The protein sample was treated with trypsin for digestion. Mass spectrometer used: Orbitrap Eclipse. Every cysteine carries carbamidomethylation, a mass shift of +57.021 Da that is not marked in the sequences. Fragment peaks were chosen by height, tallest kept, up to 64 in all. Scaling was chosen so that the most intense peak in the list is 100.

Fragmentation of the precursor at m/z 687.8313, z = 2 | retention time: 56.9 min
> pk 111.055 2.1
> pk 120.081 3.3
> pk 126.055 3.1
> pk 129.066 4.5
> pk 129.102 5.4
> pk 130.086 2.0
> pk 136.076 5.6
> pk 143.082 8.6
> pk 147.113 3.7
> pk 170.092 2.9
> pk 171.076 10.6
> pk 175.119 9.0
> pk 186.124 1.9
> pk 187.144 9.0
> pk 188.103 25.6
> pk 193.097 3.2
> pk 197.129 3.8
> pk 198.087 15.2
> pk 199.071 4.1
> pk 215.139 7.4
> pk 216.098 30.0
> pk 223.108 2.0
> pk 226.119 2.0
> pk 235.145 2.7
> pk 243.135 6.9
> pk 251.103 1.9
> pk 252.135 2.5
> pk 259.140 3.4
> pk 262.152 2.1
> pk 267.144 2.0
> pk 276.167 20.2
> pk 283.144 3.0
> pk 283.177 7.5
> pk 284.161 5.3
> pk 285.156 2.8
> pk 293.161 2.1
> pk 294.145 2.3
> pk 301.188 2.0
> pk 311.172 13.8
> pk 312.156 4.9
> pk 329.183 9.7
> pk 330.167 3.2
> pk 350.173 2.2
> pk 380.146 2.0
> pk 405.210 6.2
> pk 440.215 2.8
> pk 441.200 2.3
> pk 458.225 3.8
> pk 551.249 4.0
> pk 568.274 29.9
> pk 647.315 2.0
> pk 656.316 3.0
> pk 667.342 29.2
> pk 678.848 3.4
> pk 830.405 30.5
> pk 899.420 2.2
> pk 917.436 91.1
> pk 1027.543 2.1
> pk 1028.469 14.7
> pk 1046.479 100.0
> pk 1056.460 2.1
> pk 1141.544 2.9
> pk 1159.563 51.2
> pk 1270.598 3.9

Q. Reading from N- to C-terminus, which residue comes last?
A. Arginine (R).

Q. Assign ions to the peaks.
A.
m/z 136.076: Imm-Y
m/z 175.119: y1
m/z 187.144: internal TL-CO
m/z 188.103: a2
m/z 197.129: internal TL-H2O
m/z 198.087: b2-H2O
m/z 199.071: b2-NH3
m/z 215.139: internal TL
m/z 216.098: b2
m/z 223.108: internal SY-CO
m/z 243.135: internal LE
m/z 251.103: internal SY
m/z 259.140: y2-NH3
m/z 276.167: y2
m/z 301.188: a3
m/z 311.172: b3-H2O
m/z 312.156: b3-NH3
m/z 329.183: b3
m/z 330.167: internal LES
m/z 350.173: internal SYV
m/z 380.146: internal ESY
m/z 405.210: y3
m/z 440.215: b4-H2O
m/z 441.200: b4-NH3
m/z 458.225: b4
m/z 551.249: y4-NH3
m/z 568.274: y4
m/z 667.342: y5
m/z 830.405: y6
m/z 899.420: y7-H2O
m/z 917.436: y7
m/z 1028.469: y8-H2O
m/z 1046.479: y8
m/z 1141.544: y9-H2O
m/z 1159.563: y9

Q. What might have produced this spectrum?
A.
1. NTLESYVYETR 99%

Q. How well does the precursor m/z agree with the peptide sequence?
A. Against the calculated m/z of 687.8304, the error is +1.3 ppm.

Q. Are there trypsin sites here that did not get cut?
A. There are none.

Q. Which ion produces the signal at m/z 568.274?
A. Peak m/z 568.274 -> y4: the last 4 residues (YETR), charge 1+.

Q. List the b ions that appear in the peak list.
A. b2, b3 and b4.